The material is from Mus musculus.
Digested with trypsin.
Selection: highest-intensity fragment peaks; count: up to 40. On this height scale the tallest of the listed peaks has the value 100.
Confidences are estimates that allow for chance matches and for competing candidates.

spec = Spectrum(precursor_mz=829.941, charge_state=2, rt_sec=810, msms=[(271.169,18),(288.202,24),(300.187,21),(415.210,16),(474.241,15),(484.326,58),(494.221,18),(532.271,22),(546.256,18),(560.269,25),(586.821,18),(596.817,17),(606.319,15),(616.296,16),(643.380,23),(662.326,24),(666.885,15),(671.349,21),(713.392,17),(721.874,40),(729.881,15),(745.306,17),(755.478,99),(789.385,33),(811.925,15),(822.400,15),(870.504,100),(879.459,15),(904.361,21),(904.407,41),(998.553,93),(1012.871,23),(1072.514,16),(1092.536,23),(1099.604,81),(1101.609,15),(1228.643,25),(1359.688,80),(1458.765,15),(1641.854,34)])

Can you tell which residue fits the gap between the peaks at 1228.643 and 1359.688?
A residue mass of 131.040, that of methionine (M), matches the observed gap of 131.045.

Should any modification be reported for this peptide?
No, none.

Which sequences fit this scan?
1. SIVMETQDLASPVLR: 0.99

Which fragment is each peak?
y2 (288.202), y4 (484.326), y7 (755.478), y8 (870.504), y9 (998.553), y10 (1099.604), y11 (1228.643), y12 (1359.688), y13 (1458.765), y13++ (729.881), b3 (300.187), b5 (560.269), b7 (789.385), b8 (904.407), y11-NH3++ (606.319), y12-H2O++ (671.349)

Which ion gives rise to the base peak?
m/z 870.504 is assigned as y8, that is, the last 8 residues (DLASPVLR), charge 1+.